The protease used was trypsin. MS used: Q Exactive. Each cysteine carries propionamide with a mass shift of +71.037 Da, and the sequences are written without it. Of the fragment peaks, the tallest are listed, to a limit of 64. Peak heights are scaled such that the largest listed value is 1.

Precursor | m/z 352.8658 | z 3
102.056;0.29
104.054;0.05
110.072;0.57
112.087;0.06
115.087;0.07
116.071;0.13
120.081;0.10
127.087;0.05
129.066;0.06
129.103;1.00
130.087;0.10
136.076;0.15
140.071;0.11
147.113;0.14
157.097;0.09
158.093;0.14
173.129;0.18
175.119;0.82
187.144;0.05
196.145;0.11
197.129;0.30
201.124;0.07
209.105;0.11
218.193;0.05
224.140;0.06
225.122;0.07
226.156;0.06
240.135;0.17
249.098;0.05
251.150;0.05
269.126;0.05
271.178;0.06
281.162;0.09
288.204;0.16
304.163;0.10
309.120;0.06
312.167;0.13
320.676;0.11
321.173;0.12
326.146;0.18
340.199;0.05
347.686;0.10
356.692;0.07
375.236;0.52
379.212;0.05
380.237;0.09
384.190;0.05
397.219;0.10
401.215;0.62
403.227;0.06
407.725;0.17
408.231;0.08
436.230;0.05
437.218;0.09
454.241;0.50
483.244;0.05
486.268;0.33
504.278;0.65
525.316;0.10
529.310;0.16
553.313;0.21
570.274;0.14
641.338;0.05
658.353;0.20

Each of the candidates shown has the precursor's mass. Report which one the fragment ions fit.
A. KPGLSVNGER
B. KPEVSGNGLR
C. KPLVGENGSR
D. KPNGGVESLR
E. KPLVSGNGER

KPNGGVESLR, choice D. How many b and y ions match? 3 for A, 4 for B, 2 for C, 9 for D and 3 for E.

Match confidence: 99%
Fragment assignments:
102.06 → imm(E)
112.09 → imm(R-NH3)
158.09 → y1-NH3
175.12 → y1
226.16 → b2
269.13 → internal-PNG
271.18 → y2-NH3
288.20 → y2
326.15 → internal-PNGG
340.20 → b3
375.24 → y3
379.21 → b4-H2O
397.22 → b4
436.23 → b5-H2O
437.22 → b5-NH3
454.24 → b5
486.27 → y4-H2O
504.28 → y4
525.32 → a6
553.31 → b6